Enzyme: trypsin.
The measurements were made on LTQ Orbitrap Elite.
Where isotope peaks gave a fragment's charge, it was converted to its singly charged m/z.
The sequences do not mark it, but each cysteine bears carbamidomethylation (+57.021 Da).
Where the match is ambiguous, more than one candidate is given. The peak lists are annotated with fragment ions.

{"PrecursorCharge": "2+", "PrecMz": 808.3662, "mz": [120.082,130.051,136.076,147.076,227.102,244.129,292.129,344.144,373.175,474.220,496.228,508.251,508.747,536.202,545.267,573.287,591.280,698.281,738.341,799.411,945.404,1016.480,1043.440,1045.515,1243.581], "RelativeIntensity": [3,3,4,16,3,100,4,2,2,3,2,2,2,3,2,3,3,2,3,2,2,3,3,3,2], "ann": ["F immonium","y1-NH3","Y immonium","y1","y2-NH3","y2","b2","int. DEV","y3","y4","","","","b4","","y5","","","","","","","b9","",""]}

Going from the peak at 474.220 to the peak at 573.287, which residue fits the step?
A gap of 99.067 fits valine (V), residue mass 99.068.

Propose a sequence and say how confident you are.
* YQDEVFGGFVTEPQ: firm

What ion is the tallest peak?
Assignment for m/z 244.129: y2, i.e. the last 2 residues (PQ), charge 1+.

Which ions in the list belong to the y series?
y1, y2, y3, y4 and y5.